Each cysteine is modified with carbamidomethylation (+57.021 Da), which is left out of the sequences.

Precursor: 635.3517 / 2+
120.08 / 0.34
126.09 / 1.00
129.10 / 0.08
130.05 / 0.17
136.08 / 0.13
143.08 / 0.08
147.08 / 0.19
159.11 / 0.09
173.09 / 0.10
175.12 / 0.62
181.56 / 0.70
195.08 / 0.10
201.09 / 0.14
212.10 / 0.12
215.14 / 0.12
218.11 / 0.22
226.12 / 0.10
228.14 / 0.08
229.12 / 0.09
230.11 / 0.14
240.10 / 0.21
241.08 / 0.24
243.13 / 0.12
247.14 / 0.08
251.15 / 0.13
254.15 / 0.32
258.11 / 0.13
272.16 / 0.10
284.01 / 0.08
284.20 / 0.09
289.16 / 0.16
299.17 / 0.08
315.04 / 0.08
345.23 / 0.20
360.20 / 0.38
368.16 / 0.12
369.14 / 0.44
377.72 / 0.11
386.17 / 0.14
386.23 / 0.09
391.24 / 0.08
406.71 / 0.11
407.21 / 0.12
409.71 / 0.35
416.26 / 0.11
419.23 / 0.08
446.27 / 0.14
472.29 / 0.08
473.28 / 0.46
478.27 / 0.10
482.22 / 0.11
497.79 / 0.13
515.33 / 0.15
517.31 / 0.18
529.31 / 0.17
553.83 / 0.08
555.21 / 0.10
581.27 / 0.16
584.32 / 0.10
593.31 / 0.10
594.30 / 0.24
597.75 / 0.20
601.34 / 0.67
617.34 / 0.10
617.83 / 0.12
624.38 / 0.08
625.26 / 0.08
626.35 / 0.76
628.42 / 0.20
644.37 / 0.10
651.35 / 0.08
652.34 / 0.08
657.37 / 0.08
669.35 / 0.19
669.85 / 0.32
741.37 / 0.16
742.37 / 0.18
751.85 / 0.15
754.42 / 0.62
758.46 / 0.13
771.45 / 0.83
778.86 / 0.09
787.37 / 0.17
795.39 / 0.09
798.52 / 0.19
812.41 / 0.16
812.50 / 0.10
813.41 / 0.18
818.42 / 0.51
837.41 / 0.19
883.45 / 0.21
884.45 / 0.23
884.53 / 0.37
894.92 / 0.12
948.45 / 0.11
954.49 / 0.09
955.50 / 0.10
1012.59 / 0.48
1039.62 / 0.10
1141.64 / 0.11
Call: QEQLK[Acetyl]QLANR, probability 0.99
Modified residues: acetylation on K5 | Molecular formula: C53H92N18O18 | Monoisotopic mass: 1268.6837 Da | Matched intensity: 44% | Taxon: Saccharomyces cerevisiae | Observed mass: 1268.689 Da | Residues the ladder does not order: none
Fragment annotation: imm. K(ac)-NH3 (126.09) | y1+ (175.12) | a2+ (230.11) | b2-H2O+ (240.10) | b2-NH3+ (241.08) | b2+ (258.11) | y2+ (289.16) | internal LAN (299.17) | y3+ (360.20) | b3-H2O+ (368.16) | b3-NH3+ (369.14) | y6-NH3++ (377.72) | b3+ (386.17) | y6++ (386.23) | y4+ (473.28) | b4-NH3+ (482.22) | y5-NH3+ (584.32) | y5+ (601.34) | precursor-H2O++ (626.35) | b5-H2O+ (651.35) | b5-NH3+ (652.34) | b5+ (669.35) | y6-NH3+ (754.42) | y6+ (771.45) | y7+ (884.53) | y8+ (1012.59) | y9+ (1141.64)

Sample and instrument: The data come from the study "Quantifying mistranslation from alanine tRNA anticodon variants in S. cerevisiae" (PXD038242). The sample analysed here came from Saccharomyces cerevisiae. Sample details: material: cells; medium: medium lacking leucine and uracil. Digest: trypsin. Fragment spectra were generated by HCD and measured on Orbitrap Eclipse.